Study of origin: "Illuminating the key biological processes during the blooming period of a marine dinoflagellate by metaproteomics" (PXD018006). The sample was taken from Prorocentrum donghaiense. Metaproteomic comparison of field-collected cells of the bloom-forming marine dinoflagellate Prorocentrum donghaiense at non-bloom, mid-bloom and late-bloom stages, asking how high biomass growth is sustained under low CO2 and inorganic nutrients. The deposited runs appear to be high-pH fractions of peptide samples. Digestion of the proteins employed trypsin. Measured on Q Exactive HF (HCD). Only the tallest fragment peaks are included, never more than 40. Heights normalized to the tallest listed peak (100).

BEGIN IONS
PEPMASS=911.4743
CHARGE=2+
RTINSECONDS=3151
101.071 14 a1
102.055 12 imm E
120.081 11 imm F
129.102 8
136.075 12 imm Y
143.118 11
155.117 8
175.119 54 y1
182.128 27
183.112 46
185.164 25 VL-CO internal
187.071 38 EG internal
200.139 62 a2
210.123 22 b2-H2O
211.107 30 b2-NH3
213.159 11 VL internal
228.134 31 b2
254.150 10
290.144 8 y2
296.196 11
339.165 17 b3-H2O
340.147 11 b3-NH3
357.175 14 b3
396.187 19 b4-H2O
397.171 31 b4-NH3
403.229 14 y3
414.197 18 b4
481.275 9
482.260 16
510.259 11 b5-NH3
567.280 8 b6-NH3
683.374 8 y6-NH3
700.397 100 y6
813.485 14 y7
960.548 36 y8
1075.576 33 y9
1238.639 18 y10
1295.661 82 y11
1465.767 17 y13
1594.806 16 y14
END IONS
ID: QVEGIGYDFIPTVLDR (0.99)
Modified residues: none
Formula: C83H128N20O26
Error: +1.7 ppm
Share of listed intensity explained: 85%
Cleavages seen: 12 of 15
Order taken from the database: Q1-V2, P11-V13